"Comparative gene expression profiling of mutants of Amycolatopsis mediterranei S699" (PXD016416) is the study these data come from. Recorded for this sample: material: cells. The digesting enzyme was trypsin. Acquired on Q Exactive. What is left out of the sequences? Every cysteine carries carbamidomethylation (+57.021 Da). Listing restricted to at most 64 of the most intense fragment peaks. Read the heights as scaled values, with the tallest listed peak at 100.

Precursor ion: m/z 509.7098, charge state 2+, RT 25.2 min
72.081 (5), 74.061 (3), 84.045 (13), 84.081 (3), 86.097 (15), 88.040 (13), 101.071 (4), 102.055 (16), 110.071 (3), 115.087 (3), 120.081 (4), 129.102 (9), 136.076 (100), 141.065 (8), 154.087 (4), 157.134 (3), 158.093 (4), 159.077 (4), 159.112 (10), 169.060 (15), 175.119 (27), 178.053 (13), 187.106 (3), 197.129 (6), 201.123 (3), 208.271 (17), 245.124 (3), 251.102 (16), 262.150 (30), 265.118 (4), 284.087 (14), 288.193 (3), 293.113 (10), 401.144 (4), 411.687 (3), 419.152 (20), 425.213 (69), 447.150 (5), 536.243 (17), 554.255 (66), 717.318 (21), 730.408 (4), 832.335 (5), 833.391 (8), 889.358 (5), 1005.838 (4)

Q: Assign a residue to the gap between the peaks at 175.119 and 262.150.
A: The observed gap, 87.031, agrees with the residue mass of serine (S), 87.032.

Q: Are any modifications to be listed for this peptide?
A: No, none.

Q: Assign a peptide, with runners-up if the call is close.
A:
1. EGDYEYSR 0.99

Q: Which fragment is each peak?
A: 84.045 = imm(E-H2O) | 88.040 = imm(D) | 102.055 = a1 | 136.076 = imm(Y) | 158.093 = y1-NH3 | 159.077 = a2 | 169.060 = b2-H2O | 175.119 = y1 | 245.124 = y2-NH3 | 251.102 = YS internal | 262.150 = y2 | 265.118 = YE-CO internal | 284.087 = b3-H2O | 293.113 = YE internal | 425.213 = y3 | 447.150 = b4-H2O | 536.243 = y4-H2O | 554.255 = y4 | 717.318 = y5 | 889.358 = y7

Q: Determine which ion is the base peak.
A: m/z 136.076 is due to imm(Y), that is, the immonium ion of tyrosine.